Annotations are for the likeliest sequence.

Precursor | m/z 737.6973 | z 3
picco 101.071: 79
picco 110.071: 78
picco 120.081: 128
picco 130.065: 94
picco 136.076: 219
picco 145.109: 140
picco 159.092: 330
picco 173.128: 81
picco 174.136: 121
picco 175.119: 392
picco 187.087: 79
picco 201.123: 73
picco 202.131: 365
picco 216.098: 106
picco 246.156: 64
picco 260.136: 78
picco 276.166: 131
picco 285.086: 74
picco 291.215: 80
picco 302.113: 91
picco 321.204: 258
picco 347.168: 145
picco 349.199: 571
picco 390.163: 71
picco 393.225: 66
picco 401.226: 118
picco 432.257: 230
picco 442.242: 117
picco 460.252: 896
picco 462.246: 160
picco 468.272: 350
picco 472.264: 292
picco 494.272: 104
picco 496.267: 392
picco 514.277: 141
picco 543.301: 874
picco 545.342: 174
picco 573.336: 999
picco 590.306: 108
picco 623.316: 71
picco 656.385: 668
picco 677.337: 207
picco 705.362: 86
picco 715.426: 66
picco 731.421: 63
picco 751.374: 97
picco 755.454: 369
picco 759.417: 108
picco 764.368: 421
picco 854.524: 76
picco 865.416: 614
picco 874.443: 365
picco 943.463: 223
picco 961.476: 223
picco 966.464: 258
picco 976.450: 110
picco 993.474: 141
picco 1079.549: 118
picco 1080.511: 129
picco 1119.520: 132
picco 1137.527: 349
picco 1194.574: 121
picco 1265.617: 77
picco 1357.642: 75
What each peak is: 101.07 [imm Q], 145.11 [cleaved tag], 159.09 [imm W], 173.13 [int. SL-CO], 175.12 [y1], 201.12 [int. SL], 216.10 [int. SQ], 260.14 [b1], 276.17 [y2], 302.11 [int. WD], 347.17 [b2], 432.26 [a3], 442.24 [b3-H2O], 460.25 [b3], 462.25 [y3], 545.34 [a4], 573.34 [b4], 590.31 [y4], 677.34 [y5], 731.42 [a5], 759.42 [b5], 764.37 [y6], 865.42 [y7], 874.44 [b6], 943.46 [b7-H2O], 961.48 [b7], 976.45 [y8-NH3], 993.47 [y8], 1080.51 [y9], 1119.52 [y10-H2O], 1137.53 [y10]
Best candidate: (+144.10)-DSLLWDSLGSQTSSQWTR (0.99)
Formula: C93[13C]3H147N26[15N]O33
Calculated monoisotopic mass: 2210.0726 Da
Matched intensity: 53%
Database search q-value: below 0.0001
From protein: Coiled-coil domain-containing protein 116 (Ccdc116, Q80X53)
Species: Mus musculus
Measured neutral mass: 2210.070 Da
Stretches of unproven order: none

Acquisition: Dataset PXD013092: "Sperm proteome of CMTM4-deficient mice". Organism: Mus musculus. Experimental condition: material: sperm; itraq mix: Cmtm4 knockout and wild type. Proteolysis was carried out with trypsin. MS used: Q Exactive.